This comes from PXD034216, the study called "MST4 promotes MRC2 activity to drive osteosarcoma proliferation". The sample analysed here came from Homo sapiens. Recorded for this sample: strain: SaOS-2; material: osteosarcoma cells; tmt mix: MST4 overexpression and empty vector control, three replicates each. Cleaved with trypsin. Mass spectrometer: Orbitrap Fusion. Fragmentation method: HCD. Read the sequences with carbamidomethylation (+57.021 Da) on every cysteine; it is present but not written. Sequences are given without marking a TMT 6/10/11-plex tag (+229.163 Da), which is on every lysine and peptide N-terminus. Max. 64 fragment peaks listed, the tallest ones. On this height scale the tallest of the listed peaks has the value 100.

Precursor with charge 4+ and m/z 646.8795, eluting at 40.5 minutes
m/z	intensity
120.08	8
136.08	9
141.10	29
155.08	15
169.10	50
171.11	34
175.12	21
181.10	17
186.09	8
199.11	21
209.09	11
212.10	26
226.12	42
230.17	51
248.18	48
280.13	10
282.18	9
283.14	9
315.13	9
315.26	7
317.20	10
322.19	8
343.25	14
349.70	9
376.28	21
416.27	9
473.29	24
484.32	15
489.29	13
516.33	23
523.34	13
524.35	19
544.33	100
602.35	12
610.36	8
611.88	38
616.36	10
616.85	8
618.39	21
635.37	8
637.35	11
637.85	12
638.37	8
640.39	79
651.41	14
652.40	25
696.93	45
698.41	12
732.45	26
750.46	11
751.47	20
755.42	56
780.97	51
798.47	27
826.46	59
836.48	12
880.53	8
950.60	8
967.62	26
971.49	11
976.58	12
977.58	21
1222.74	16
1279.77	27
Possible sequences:
1) SVGAPGGAPTPALGPSAPQKPLR, firm, 99%
Chemical formula: C110[13C]8H196N30[15N]2O32; Theoretical neutral mass: 2583.4903 Da; Error: -0.5 ppm; Matched intensity: 70%; Cleavages seen: 14 of 22; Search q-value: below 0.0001; Source protein: NHS-like protein 3 (NHSL3, Q9P206); Position in protein: 832-854; Residues whose order the peaks leave open: P5-G6, P9-T10, P15-A17, P18-L22
Assigned peaks: 175.12 y1; 967.62 y6; 484.32 y6²⁺; 1222.74 y9; 611.88 y9²⁺; 1279.77 y10; 640.39 y10²⁺; 696.93 y11²⁺; 732.45 y12²⁺; 780.97 y13²⁺; 317.20 b1; 416.27 b2; 473.29 b3; 544.33 b4; 698.41 b6; 755.42 b7; 826.46 b8; 950.60 y6-NH3; 516.33 a4; 798.47 a8; 141.10 int AP-CO; 155.08 int PG; 169.10 int AP; 171.11 int LG; 181.10 int PT-H2O; 186.09 int GGA; 199.11 int PT; 212.10 int PGG; 226.12 int PQ; 282.18 int PAL; 283.14 int GAPG; 230.17 tag ion